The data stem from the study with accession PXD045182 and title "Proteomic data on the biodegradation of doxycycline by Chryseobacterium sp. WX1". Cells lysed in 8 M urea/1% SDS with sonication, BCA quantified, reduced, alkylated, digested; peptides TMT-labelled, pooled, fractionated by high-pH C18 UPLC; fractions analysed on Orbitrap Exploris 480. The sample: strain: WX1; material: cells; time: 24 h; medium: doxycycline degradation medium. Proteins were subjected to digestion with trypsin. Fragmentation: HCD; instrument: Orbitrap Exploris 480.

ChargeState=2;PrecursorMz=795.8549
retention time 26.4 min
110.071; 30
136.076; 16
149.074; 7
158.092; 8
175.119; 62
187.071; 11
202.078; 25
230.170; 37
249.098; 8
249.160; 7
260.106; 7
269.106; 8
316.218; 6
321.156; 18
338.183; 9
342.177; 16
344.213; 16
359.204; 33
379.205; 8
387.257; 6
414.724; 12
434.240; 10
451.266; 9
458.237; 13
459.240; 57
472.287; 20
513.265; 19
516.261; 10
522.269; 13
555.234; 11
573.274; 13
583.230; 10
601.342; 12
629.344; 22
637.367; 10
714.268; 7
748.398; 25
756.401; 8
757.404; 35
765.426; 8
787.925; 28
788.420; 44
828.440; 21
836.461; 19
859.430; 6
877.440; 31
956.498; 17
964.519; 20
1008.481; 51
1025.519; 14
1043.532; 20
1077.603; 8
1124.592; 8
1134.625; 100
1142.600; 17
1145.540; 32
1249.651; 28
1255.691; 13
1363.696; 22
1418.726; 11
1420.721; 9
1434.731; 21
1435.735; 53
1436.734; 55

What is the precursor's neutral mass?
With 1.00728 as the proton mass, (m/z − 1.00728) × 2 = 1589.695 Da.

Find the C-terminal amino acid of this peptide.
Arginine, symbol R.

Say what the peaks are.
y_1 +R 175.119; y_3 +PS 359.204; y_4 +I 472.287; y_6 +FE 748.398; y_7 +E 877.440; y_8 +M 1008.481; y_9 +H 1145.540; y_9++ 573.274; b_2 +GE 187.071; b_5 +MQH 583.230; b_6 +M 714.268; y_1-NH3 158.092; y_3-NH3 342.177; y_7-H2O 859.430; a_5 555.234; Imm-H 110.071

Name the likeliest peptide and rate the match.
GEMQHMEFEIPSR, probability 99%

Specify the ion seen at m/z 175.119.
m/z 175.119 is labelled y_1, which refers to the last residue (R), charge 1+.

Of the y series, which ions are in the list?
y1, y3, y4, y6, y7, y8 and y9.

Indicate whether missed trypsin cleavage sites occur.
No site was missed.

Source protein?
Large ribosomal subunit assembly factor BipA (typA, A0A1Z3W174, Chryseobacterium indologenes), residues 430 to 442 (other genes whose proteins hold it: 3).